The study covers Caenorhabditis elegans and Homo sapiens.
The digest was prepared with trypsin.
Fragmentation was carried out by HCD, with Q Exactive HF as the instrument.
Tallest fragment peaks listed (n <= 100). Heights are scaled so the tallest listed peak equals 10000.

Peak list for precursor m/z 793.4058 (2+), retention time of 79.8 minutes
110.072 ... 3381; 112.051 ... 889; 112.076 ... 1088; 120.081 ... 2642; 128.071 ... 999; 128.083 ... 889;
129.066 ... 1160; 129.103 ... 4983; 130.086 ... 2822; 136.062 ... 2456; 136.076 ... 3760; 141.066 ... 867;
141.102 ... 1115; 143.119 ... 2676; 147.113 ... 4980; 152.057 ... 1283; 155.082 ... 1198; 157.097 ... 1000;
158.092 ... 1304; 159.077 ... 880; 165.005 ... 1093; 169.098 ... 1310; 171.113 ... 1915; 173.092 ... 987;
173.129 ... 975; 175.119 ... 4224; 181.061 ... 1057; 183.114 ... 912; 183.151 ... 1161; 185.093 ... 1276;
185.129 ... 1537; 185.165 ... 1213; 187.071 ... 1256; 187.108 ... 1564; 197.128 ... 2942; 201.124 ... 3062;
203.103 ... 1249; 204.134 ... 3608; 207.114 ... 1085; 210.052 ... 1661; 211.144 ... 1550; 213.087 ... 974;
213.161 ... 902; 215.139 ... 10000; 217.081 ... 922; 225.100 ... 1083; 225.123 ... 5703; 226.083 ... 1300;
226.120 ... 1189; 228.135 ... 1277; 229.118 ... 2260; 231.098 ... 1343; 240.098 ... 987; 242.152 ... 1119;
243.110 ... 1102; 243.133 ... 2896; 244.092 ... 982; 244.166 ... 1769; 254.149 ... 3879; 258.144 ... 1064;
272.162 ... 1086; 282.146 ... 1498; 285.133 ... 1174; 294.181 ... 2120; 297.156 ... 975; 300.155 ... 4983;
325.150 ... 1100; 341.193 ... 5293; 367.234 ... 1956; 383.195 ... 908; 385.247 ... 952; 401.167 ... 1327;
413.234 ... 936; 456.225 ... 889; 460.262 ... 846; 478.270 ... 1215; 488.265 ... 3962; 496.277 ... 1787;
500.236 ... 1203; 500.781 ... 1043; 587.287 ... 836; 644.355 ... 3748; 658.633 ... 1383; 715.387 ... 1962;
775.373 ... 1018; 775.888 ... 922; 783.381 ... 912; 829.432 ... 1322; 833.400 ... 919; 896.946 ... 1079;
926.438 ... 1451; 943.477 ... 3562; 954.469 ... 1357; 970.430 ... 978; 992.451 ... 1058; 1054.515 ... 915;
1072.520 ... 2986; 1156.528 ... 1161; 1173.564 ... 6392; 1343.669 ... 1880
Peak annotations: H immonium = 110.072 | F immonium = 120.081 | internal-AG = 129.066 | y1-18 = 129.103 | y1-17 = 130.086 | internal-LG-28 = 143.119 | y1 = 147.113 | internal-GV = 157.097 | internal-LG = 171.113 | y2-17 = 187.108 | internal-TE-28 = 203.103 | y2 = 204.134 | internal-TE-18 = 213.087 | a2 = 215.139 | b2-18 = 225.123 | internal-EN-18 = 226.083 | internal-AGV = 228.135 | internal-TE = 231.098 | internal-NAG = 243.110 | b2 = 243.133 | internal-EN = 244.092 | a3 = 272.162 | b3-18 = 282.146 | internal-FH = 285.133 | b3 = 300.155 | y3 = 341.193 | a4 = 385.247 | b4 = 413.234 | y4 = 488.265 | b5-18 = 496.277 | y11^2 = 587.287 | y6 = 644.355 | y7 = 715.387 | y8 = 829.432 | y9-17 = 926.438 | y9 = 943.477 | y10-18 = 1054.515 | y10 = 1072.520 | y11-17 = 1156.528 | y11 = 1173.564 | y13 = 1343.669
Top hit: ELGLTENNAGVFHGK [99%]
Chemical formula: C69H108N20O23
Precursor error: +4.7 ppm
Matched intensity: 56%
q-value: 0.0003
Taxon: Caenorhabditis elegans
Order not fixed by the main ion series: E1-L2, G10-V11